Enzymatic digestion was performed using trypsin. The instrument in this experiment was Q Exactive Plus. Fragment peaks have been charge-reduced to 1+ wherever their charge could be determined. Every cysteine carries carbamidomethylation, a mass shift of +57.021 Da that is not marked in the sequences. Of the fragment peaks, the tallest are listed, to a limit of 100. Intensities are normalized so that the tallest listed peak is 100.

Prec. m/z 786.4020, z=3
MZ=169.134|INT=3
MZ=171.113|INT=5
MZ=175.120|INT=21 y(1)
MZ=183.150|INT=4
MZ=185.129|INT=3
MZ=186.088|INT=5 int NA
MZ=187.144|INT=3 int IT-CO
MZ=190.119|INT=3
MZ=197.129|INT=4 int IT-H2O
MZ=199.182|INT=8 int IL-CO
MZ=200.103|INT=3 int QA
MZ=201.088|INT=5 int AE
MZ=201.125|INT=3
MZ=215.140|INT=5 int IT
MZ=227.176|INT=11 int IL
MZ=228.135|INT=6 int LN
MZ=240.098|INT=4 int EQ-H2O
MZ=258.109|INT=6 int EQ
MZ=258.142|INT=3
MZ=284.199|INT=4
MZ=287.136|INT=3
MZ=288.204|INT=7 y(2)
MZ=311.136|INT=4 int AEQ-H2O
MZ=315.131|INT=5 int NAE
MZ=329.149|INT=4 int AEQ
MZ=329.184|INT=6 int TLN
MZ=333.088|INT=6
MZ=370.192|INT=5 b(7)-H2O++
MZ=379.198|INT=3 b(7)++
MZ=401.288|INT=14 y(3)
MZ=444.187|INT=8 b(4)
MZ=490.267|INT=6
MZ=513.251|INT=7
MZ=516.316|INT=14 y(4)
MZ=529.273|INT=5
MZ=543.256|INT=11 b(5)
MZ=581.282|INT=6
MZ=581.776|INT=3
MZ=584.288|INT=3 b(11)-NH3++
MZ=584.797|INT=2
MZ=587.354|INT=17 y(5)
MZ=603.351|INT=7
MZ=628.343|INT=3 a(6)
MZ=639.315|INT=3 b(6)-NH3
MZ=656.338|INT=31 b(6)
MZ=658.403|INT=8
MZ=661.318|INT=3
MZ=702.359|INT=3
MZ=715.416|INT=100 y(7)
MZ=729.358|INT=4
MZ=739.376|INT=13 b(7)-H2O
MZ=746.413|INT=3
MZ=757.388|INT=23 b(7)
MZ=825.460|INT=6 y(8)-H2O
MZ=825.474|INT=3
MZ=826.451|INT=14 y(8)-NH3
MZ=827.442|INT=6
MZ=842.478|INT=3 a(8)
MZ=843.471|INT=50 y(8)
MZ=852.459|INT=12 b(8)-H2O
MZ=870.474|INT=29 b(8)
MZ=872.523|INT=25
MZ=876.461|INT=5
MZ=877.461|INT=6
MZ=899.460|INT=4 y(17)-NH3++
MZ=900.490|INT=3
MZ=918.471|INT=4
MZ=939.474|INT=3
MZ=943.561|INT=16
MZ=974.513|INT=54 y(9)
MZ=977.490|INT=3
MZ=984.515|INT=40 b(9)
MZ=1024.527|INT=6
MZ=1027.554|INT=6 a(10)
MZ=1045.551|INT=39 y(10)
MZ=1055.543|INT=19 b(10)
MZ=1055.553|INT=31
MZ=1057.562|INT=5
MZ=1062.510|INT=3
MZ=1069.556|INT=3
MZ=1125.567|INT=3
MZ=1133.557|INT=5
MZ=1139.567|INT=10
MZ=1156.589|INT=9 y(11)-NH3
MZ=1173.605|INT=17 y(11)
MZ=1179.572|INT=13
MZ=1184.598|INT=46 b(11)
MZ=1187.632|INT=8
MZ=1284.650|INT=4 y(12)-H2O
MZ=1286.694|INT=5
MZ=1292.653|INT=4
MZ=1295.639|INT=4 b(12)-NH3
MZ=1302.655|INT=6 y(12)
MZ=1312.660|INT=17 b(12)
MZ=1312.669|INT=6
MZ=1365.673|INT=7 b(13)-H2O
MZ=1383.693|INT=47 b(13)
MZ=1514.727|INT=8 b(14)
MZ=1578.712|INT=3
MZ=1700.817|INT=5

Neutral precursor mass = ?
Neutral mass: 2356.184 Da; formula: (m/z − 1.00728) × 3.

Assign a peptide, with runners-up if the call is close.
1. RGDDVITLNAEQAMQGAADILR: 99%

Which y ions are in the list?
y1, y2, y3, y4, y5, y7, y8, y9, y10, y11 and y12.